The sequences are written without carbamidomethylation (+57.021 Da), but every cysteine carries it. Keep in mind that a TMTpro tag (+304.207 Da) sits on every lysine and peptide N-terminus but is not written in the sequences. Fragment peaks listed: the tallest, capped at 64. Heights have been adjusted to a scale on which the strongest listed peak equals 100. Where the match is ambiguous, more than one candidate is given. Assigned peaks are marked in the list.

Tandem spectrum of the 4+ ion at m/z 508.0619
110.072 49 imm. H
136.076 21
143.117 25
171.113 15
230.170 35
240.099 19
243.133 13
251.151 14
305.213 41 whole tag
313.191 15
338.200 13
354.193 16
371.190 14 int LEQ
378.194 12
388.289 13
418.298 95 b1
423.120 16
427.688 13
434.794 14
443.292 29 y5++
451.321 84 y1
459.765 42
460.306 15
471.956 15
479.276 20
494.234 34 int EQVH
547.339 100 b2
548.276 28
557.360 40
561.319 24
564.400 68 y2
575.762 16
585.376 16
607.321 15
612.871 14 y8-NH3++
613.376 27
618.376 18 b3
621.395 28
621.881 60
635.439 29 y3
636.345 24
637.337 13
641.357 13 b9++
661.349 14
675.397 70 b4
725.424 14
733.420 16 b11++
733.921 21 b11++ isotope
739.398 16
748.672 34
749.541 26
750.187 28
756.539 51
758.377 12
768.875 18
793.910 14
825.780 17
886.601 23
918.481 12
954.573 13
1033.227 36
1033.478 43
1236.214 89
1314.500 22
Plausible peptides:
* LEAGLEQVHLALK - 99%
Calculated monoisotopic mass: 2028.2229 Da; Mass error: -2.1 ppm; Bonds covered: 9 of 12; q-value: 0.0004; Taxon: Homo sapiens; Order taken from the database: L5-V8

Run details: Taxon: Homo sapiens. The enzyme used for digestion was trypsin. These are HCD spectra acquired on Orbitrap Astral.